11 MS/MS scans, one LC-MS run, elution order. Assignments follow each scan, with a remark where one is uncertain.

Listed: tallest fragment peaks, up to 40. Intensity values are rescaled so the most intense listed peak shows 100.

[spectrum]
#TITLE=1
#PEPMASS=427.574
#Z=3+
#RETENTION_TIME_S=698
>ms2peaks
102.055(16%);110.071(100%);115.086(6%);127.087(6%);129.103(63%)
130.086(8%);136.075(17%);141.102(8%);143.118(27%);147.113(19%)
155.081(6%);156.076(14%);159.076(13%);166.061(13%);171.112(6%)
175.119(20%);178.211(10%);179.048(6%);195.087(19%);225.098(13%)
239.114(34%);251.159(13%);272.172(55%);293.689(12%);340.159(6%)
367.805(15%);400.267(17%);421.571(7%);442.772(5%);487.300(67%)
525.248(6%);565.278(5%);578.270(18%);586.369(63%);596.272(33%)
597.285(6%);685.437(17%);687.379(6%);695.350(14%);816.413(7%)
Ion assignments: [(110.071, "immonium H"), (487.300, "y4"), (586.369, "y5"), (272.172, "y2"), (239.114, "b2"), (143.118, "AV-28 internal"), (175.119, "y1"), (578.270, "b7-18"), (400.267, "y3"), (685.437, "y6"), (695.350, "b8"), (225.098, "HS internal"), (159.076, "SA internal"), (293.689, "y5^2"), (421.571, "precursor-18^3"), (171.112, "AV internal"), (525.248, "b6"), (442.772, "y9^2")]
Match: THSAAGAVVSKPR [confident]

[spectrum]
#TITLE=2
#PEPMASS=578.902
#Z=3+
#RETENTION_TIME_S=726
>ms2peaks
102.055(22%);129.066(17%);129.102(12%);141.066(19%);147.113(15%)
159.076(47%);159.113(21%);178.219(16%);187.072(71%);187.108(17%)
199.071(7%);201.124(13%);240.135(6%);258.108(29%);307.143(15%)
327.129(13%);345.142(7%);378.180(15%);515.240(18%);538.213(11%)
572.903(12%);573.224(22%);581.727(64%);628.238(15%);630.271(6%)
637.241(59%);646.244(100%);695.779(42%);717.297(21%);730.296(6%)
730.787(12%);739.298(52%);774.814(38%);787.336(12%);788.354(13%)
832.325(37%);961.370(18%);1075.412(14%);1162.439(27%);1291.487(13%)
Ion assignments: [(187.072, "y2-17"), (832.325, "y8"), (1162.439, "y11"), (573.224, "b5"), (102.055, "immonium E"), (159.113, "a2"), (961.370, "y9"), (187.108, "b2"), (1075.412, "y10"), (1291.487, "y12")]
Match: SVPC[+57.0215]ESNEANEANEAN [fairly confident]; or EGAGEESSGVDTMTHNN [doubtful]

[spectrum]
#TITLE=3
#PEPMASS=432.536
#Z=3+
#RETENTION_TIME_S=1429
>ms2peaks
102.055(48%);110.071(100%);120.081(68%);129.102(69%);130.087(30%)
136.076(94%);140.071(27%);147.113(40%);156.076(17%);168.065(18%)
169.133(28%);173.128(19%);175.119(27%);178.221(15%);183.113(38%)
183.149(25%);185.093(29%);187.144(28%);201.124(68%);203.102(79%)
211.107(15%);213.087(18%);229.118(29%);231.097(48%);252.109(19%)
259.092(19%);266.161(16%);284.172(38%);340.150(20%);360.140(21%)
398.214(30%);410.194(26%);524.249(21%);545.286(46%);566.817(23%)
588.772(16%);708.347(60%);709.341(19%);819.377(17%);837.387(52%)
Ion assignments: [(110.071, "immonium H"), (136.076, "immonium Y"), (203.102, "a2"), (129.102, "y1-18"), (201.124, "EV-28 internal"), (120.081, "immonium F"), (708.347, "y5"), (837.387, "y6"), (102.055, "immonium E"), (231.097, "b2"), (545.286, "y4"), (147.113, "y1"), (284.172, "y2"), (130.087, "y1-17"), (398.214, "y3"), (229.118, "EV internal"), (410.194, "y6-18^2"), (524.249, "y8-18^2"), (360.140, "b3"), (259.092, "EE internal"), (252.109, "NH internal"), (709.341, "y5 isotope"), (213.087, "b2-18"), (819.377, "y6-18"), (588.772, "y9-18^2"), (266.161, "y2-18"), (211.107, "EV-18 internal")]
Match: TEEVEYFNHK [confident]

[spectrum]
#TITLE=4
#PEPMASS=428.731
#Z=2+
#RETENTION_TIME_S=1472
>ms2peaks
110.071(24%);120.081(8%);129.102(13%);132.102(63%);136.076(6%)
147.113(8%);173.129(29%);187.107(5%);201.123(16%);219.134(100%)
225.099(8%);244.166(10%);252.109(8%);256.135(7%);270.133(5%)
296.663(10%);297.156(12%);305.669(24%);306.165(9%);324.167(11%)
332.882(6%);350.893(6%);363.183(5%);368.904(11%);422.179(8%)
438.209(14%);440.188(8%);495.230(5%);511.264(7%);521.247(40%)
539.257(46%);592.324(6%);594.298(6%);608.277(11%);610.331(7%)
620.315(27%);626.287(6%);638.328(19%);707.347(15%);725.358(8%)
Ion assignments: [(219.134, "y2"), (132.102, "y1"), (539.257, "b5"), (521.247, "b5-18"), (620.315, "b6-18"), (110.071, "immonium H"), (638.328, "b6"), (201.123, "y2-18"), (707.347, "b7-18"), (438.209, "b4"), (324.167, "b3"), (252.109, "HN internal"), (225.099, "SH internal"), (440.188, "SHNT internal"), (725.358, "b7"), (610.331, "a6"), (511.264, "a5"), (270.133, "b5^2"), (363.183, "b7^2"), (187.107, "b2")]
Match: VSHNTVSL [fairly confident]; or VSHGGTVSL [doubtful]

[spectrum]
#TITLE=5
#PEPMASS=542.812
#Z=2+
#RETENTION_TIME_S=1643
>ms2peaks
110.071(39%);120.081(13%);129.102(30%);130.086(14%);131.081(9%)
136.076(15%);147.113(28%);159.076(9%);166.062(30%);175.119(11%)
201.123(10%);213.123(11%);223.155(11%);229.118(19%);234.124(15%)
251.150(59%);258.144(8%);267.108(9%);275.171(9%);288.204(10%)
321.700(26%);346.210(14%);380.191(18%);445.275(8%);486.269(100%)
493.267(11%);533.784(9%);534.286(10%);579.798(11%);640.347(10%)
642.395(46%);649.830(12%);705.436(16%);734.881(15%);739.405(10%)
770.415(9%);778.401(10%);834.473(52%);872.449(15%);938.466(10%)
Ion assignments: [(486.269, "y8^2"), (251.150, "b2"), (834.473, "y7"), (110.071, "immonium H"), (129.102, "y1-18"), (147.113, "y1"), (380.191, "b3"), (705.436, "y6"), (346.210, "y3"), (130.086, "y1-17"), (120.081, "immonium F"), (223.155, "a2"), (739.405, "b6"), (640.347, "b5"), (275.171, "y2"), (267.108, "HE internal"), (445.275, "y4"), (258.144, "y2-17")]
Match: IHEFLVAQK [confident]

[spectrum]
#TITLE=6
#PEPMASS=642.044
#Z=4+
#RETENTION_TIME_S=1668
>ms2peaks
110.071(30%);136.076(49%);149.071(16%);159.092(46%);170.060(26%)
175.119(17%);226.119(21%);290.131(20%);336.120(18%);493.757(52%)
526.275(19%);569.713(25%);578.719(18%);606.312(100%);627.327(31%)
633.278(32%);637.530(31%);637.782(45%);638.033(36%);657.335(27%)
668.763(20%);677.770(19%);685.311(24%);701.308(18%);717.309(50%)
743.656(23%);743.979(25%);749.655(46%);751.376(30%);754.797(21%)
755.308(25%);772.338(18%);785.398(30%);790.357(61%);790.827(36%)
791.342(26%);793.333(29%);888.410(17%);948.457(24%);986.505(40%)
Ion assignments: [(606.312, "y11^2"), (493.757, "y8^2"), (136.076, "immonium Y"), (637.782, "precursor-17^4"), (986.505, "y8"), (638.033, "precursor-17^4 isotope"), (627.327, "y5"), (637.530, "precursor-18^4"), (110.071, "immonium H"), (569.713, "b9-18^2"), (755.308, "b13^2 isotope"), (754.797, "b13^2"), (226.119, "PGA internal"), (668.763, "b11-18^2"), (677.770, "b11^2"), (526.275, "y4"), (578.719, "b9^2"), (175.119, "y1")]
Match: C[+39.9949]VQHYC[+57.0215]HTSPTPGAPVYTHVDR [doubtful]

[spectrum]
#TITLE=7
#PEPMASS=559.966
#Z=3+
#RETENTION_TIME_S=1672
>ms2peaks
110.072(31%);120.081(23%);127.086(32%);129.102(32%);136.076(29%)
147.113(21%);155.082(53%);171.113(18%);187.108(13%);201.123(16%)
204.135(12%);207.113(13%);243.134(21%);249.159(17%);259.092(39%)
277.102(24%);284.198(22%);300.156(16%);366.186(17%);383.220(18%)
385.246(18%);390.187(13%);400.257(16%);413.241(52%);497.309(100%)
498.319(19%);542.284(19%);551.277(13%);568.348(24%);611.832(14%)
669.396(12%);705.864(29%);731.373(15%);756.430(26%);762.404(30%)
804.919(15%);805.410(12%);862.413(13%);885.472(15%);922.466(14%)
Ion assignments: [(497.309, "y5"), (155.082, "b2"), (127.086, "a2"), (129.102, "y1-18"), (110.072, "immonium H"), (762.404, "y15^2"), (705.864, "y14^2"), (756.430, "y8"), (568.348, "y6"), (243.134, "LE internal"), (147.113, "y1"), (498.319, "y5 isotope"), (249.159, "y5^2"), (400.257, "y4"), (201.123, "IS internal"), (885.472, "y9"), (922.466, "b9"), (611.832, "y12^2"), (187.108, "y2-17"), (204.135, "y2"), (669.396, "y7")]
Match: GPISTHSLESTAPPVGK [confident]

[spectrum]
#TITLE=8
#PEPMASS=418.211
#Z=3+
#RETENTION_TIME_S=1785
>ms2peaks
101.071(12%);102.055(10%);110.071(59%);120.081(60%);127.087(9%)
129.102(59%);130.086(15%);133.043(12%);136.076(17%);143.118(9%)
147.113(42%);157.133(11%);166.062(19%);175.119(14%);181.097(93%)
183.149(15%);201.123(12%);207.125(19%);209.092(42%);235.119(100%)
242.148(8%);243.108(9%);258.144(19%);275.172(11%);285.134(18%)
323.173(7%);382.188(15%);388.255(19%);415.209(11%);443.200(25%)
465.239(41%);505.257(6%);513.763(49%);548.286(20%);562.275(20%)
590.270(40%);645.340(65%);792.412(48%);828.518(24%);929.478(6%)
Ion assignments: [(235.119, "PH internal"), (645.340, "y5"), (120.081, "immonium F"), (110.071, "immonium H"), (129.102, "y1-18"), (513.763, "y8^2"), (792.412, "y6"), (209.092, "b2-18"), (147.113, "y1"), (465.239, "y7^2"), (590.270, "b5-18"), (443.200, "b4-18"), (548.286, "y4"), (258.144, "y2-17"), (388.255, "y3"), (207.125, "PH-28 internal"), (285.134, "HF internal"), (130.086, "y1-17"), (382.188, "PHF internal"), (101.071, "immonium Q"), (133.043, "immonium C(cam)"), (275.172, "y2"), (102.055, "a1"), (242.148, "LQ internal"), (323.173, "y5^2")]
Match: EPPHFPC[+57.0215]LQK [confident]

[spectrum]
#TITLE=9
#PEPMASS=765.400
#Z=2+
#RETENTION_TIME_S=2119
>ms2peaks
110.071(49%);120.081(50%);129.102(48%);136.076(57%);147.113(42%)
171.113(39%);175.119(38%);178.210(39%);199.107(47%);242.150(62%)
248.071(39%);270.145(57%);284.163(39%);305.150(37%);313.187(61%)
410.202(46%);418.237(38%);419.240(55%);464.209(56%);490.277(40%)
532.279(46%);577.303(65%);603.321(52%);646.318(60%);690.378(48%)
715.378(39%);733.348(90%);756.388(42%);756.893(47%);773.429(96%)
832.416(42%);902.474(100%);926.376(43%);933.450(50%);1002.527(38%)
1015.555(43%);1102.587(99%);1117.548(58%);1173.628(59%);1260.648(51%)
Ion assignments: [(902.474, "y9"), (1102.587, "y11"), (773.429, "y8"), (242.150, "a3"), (313.187, "LAQ internal"), (1173.628, "y12"), (270.145, "b3"), (603.321, "y6"), (1260.648, "y13"), (756.893, "precursor-17^2"), (199.107, "b2"), (410.202, "b5-18"), (532.279, "y5"), (1015.555, "y10"), (756.388, "precursor-18^2"), (171.113, "a2"), (175.119, "y1")]
Match: TPASASLEGLAQTAGR [confident]

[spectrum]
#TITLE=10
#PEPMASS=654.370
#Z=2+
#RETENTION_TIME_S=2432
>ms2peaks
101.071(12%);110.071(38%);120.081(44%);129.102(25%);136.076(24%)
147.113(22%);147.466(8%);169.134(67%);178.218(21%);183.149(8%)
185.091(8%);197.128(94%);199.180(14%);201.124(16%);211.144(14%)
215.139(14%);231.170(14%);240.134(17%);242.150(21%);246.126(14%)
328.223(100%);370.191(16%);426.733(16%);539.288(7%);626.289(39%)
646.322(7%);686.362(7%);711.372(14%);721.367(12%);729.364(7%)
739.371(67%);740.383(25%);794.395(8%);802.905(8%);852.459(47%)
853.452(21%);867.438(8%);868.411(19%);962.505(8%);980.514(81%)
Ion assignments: [(328.223, "y3"), (197.128, "PV internal"), (980.514, "b9"), (739.371, "b7"), (169.134, "PV-28 internal"), (852.459, "b8"), (626.289, "b6"), (110.071, "immonium H"), (740.383, "b7 isotope"), (242.150, "LQ internal"), (853.452, "b8 isotope"), (370.191, "b7^2"), (426.733, "b8^2"), (231.170, "y2"), (711.372, "a7"), (721.367, "b7-18"), (101.071, "immonium Q"), (962.505, "b9-18"), (539.288, "b10^2")]
Match: THTSQAILQPVL [fairly confident]

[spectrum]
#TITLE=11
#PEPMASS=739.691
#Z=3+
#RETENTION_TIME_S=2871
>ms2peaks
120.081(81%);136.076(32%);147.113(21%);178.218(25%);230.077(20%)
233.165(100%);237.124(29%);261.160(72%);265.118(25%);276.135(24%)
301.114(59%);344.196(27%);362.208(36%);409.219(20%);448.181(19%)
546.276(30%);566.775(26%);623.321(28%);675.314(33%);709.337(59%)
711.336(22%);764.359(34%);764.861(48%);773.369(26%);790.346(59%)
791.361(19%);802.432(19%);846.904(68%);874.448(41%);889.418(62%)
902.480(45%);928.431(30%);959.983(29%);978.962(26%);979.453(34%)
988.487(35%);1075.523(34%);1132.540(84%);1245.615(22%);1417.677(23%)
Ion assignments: [(233.165, "a2"), (1132.540, "y10"), (120.081, "immonium F"), (261.160, "b2"), (846.904, "y15^2"), (889.418, "y7"), (790.346, "y6"), (709.337, "y13^2"), (301.114, "QGD internal"), (764.861, "y14-17^2"), (362.208, "b3"), (988.487, "y8"), (764.359, "y14-18^2"), (1075.523, "y9"), (979.453, "y17^2 isotope"), (675.314, "y5"), (136.076, "immonium Y"), (928.431, "y16^2"), (546.276, "y4"), (237.124, "TY-28 internal"), (623.321, "y11^2"), (344.196, "b3-18"), (773.369, "y14^2"), (978.962, "y17^2"), (566.775, "y10^2"), (265.118, "TY internal"), (276.135, "FQ internal"), (1417.677, "y13"), (1245.615, "y11"), (409.219, "y3"), (791.361, "y6 isotope"), (448.181, "FQGD internal")]
Match: LFTYFQGDIGSVVDEHFSR [confident]

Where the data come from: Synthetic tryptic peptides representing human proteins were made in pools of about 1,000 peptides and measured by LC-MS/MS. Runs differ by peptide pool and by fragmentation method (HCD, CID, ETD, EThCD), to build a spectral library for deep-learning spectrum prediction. Recorded for this sample: run type: standard; material: synthetic tryptic peptide pool. Acquisition details: instrument Orbitrap Fusion ETD, fragmentation HCD. Source: synthetic peptides.